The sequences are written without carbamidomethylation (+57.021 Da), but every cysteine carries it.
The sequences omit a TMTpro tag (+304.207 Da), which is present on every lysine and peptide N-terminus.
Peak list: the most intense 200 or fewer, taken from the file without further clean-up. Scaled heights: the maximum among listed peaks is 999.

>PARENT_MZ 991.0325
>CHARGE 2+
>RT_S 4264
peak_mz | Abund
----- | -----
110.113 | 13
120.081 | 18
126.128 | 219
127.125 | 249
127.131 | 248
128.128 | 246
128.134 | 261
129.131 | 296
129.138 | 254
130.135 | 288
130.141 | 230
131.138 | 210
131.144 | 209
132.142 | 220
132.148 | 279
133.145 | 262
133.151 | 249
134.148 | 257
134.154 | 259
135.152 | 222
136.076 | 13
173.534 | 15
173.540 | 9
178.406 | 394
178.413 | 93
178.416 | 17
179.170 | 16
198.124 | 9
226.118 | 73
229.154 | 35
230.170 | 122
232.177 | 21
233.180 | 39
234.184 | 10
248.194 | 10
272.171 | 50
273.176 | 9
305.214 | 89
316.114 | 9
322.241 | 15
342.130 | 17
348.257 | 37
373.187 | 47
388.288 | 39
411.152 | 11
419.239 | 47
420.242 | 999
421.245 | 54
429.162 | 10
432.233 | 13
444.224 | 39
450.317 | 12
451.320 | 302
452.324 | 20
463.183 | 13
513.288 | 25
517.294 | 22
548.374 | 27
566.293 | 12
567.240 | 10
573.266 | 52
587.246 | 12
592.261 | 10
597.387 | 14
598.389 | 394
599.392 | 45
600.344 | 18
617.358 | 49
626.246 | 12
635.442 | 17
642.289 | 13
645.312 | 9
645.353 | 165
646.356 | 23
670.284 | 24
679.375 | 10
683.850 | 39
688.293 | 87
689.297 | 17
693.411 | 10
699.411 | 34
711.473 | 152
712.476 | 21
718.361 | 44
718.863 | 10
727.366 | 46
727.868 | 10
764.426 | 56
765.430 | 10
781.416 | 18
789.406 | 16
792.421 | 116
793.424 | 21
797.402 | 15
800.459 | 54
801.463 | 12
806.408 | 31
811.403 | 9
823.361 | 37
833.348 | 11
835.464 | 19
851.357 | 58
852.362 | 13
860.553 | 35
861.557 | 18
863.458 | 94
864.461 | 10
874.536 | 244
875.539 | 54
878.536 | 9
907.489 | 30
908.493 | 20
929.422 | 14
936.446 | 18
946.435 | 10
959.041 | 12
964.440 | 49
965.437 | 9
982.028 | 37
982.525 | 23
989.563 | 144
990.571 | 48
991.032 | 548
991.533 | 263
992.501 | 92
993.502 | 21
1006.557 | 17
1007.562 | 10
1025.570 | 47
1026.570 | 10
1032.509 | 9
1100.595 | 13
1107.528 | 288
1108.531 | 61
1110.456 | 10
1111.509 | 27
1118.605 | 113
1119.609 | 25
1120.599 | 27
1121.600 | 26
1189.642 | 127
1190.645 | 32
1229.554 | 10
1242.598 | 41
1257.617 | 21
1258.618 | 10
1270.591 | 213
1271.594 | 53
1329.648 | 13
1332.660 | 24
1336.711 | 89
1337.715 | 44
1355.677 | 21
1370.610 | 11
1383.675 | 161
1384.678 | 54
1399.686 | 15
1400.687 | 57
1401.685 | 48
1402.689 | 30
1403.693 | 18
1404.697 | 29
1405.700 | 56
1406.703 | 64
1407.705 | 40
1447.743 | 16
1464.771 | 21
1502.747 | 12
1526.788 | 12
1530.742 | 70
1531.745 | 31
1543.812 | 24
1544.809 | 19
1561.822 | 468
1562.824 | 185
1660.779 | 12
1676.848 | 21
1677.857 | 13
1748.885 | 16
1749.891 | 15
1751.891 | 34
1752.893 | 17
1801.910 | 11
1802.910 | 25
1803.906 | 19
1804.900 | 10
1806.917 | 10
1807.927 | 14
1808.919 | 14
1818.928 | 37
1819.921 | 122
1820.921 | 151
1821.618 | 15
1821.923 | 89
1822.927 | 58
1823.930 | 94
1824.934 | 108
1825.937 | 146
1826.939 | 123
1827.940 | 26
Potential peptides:
1) DPQFAEDYIFK: high
PTMs: only the fixed ones
Formula: C81[13C]14H139N15[15N]4O26
Share of listed intensity explained: 73%
Neutral mass: 1980.050 Da
What each peak is: 420.24 [b1]; 991.03 [precursor++]; 1561.82 [y10]; 598.39 [y2]; 451.32 [y1]; 129.13 [reporter]; 130.14 [reporter]; 1107.53 [b7]; 132.15 [reporter]; 991.53 [precursor++ M+1]; 133.15 [reporter]; 128.13 [reporter]; 134.15 [reporter]; 134.15 [reporter]; 129.14 [reporter]; 127.13 [reporter]; 133.15 [reporter]; 127.13 [reporter]; 128.13 [reporter]; 874.54 [y4]; 130.14 [reporter]; 135.15 [reporter]; 132.14 [reporter]; 126.13 [reporter]; 1270.59 [b8]; 131.14 [reporter]; 131.14 [reporter]; 1562.82 [y10 M+1]; 645.35 [b3]; 1383.68 [b9]; 711.47 [y3]; 1189.64 [y7]; 792.42 [b4]; 1118.61 [y6]; 863.46 [b5]; 305.21 [cleaved tag]; 1336.71 [y8]; 688.29 [internal-PQFAED]; 226.12 [internal-PQ]; 1530.74 [b10]; 1108.53 [b7 M+1]; 764.43 [a4]; 1384.68 [b9 M+1]; 421.25 [b1 M+1]; 875.54 [y4 M+1]; 1271.59 [b8 M+1]; 573.27 [internal-PQFAE]; 617.36 [a3]; 373.19 [internal-PQF]; 599.39 [y2 M+1]; 1337.72 [y8 M+1]; 1242.60 [a8]; 444.22 [internal-PQFA]; 982.03 [precursor-H2O++]; 1190.65 [y7 M+1]; 1531.75 [b10 M+1]; 1119.61 [y6 M+1]; 1543.81 [y10-H2O]; 982.53 [precursor-H2O++ M+1]; 646.36 [b3 M+1]; 517.29 [b2]; 1355.68 [a9]; 712.48 [y3 M+1]; 793.42 [b4 M+1]; 1464.77 [y9]; 452.32 [y1 M+1]; 835.46 [a5]; 1544.81 [y10-H2O M+1]; 120.08 [imm. F]; 781.42 [y10++]; 689.30 [internal-PQFAED M+1]; 1447.74 [y9-NH3]; 1100.60 [y6-H2O]; 136.08 [imm. Y]; 463.18 [internal-FAED]; 1502.75 [a10]; 864.46 [b5 M+1]; 765.43 [a4 M+1]; 316.11 [internal-AED]; 198.12 [internal-PQ-CO]
Apparently also in the isolation window: TCILDVNPQALK (2+, m/z 990.58): 566.29 [b2]; 635.44 [y3]; 679.38 [b3]; 860.55 [y5]; 907.49 [b5]; 1006.56 [b6]; 1120.60 [b7]

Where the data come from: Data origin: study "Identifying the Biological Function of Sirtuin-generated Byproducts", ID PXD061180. Taxonomy: Homo sapiens. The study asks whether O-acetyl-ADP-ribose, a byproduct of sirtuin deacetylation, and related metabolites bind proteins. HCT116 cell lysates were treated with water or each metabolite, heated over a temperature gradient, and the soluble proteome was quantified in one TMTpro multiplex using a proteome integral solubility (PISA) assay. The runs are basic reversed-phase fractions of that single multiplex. The sample: strain: HCT116; material: cell lysate; extract: soluble fraction after 48-58 °C heat gradient; multiplexed treatments: water control, O-acetyl-ADP-ribose, ADP-ribose, nicotinamide, NAD, AMP (1 mM each). The peptides come from proteins digested with trypsin. Note that the data were acquired on Orbitrap Fusion Lumos with HCD fragmentation.